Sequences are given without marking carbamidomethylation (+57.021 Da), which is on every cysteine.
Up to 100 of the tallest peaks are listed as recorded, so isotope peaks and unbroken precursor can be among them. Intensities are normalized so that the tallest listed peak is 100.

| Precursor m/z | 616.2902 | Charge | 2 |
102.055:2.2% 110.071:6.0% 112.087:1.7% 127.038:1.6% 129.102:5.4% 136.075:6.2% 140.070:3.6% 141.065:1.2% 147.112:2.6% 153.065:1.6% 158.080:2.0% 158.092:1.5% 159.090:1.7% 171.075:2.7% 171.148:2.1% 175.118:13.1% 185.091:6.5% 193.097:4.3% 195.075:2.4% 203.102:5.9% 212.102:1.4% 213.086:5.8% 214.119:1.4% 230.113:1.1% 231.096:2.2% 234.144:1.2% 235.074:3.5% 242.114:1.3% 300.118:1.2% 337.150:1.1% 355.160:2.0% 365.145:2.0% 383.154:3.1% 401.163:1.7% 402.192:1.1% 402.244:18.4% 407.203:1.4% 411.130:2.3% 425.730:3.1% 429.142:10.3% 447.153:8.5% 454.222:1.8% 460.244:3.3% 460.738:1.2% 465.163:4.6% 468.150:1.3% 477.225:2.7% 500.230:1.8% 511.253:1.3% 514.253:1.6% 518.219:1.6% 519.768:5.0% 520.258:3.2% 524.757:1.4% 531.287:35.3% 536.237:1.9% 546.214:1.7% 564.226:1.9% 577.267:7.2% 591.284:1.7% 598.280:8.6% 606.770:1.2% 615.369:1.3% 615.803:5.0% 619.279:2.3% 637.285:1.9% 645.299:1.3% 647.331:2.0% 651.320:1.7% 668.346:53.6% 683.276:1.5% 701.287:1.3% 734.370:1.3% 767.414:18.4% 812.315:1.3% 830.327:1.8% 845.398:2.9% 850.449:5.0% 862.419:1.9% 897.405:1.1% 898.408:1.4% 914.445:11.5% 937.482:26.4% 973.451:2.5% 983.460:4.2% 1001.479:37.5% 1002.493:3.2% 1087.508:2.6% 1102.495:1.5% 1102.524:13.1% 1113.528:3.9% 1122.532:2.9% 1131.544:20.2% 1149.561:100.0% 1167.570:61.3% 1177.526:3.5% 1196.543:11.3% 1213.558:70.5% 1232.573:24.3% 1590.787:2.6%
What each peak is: 102.055 a1, 110.071 Imm-H, 112.087 Imm-R-NH3, 158.092 y1-NH3, 175.118 y1, 203.102 a2, 213.086 b2-H2O, 231.096 b2, 300.118 b3-H2O, 401.163 b4-CH4SO, 402.244 y3, 447.153 b4-H2O, 465.163 b4, 500.230 b5-CH4SO, 531.287 y4, 536.237 a5, 546.214 b5-H2O, 564.226 b5, 651.320 y5-NH3, 668.346 y5, 683.276 b6-H2O, 701.287 b6, 767.414 y6, 812.315 b7-H2O, 830.327 b7, 850.449 y7-CH4SO, 914.445 y7, 937.482 y8-CH4SO, 983.460 y8-H2O, 1001.479 y8, 1102.524 y9
Best hit: ETSM[Oxidation]VHELNR [near certain]
Formula: C49H82N16O19S
Monoisotopic mass: 1230.5663 Da
Precursor error: -0.4 ppm
Intensity explained: 39%
From protein: Protein transport protein Sec61 subunit alpha isoform 1 (SEC61A1, P61619)
Protein positions: 406-415
Taxon: Homo sapiens
Order taken from the database: L8-N9

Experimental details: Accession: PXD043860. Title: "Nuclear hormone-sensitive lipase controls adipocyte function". The biological material was derived from Homo sapiens. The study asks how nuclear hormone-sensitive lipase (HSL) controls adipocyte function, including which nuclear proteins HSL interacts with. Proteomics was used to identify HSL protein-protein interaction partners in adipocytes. Proteins were digested with trypsin. Instrument for these spectra: Q Exactive. The software merged each recognised isotope cluster into one peak at charge 1.